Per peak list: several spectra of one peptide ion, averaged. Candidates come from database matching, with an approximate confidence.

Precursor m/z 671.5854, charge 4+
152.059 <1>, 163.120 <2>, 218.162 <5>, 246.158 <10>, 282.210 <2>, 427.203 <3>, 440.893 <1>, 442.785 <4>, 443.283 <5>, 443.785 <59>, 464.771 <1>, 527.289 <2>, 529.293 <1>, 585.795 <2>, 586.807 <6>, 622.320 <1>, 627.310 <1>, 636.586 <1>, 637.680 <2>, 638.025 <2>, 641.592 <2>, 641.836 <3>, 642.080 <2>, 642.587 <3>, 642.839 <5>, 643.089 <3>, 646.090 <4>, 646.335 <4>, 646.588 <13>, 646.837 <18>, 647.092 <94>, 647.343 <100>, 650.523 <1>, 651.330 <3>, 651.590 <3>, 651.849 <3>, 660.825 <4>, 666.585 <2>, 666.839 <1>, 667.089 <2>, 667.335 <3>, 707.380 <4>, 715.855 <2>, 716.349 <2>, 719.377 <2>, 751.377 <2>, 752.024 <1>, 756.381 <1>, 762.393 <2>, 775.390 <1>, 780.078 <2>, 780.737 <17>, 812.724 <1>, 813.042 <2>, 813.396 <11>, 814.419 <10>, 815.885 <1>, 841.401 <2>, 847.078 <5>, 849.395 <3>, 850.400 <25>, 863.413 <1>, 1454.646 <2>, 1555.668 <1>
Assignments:
- y2(2+) +K[iTRAQ4plex]K[iTRAQ4plex], 282.210
- y5(2+) +PPE, 443.785
- y15(3+), 752.024
- y17(3+) +PS, 813.396
- b1 +[iTRAQ4plex]-T, 246.158
- b4 +PSP, 527.289
- b6(2+) +K[iTRAQ4plex]E, 464.771
- b7(2+) +E, 529.293
- b8(2+) +D, 586.807
- b9(2+) +E, 651.330
- b10(2+) +E, 715.855
- b11(2+) +A, 751.377
- b12(2+) +E, 815.885
- y10-98(2+), 707.380
- b13-98(2+), 850.400
- a1, 218.162
- precursor-98(4+), 647.092
- precursor-18(4+), 667.089
- precursor-17(4+), 667.335
- precursor-98(4+) isotope, 647.343
- b10(2+) isotope, 716.349
Candidate: [iTRAQ4plex]-TPSPK[iTRAQ4plex]EEDEEAES[Phospho]PPEK[iTRAQ4plex]K[iTRAQ4plex]
Chance of being right: 99%
Runners-up: nothing close
Matched intensity: 69%; Backbone bonds with an ion: 12 of 17; Species: Mus musculus; Residues whose order the peaks leave open: P2-S3, K5-E6, P14-E16

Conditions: organism=Mus musculus. Tandem mass spectra were obtained by HCD.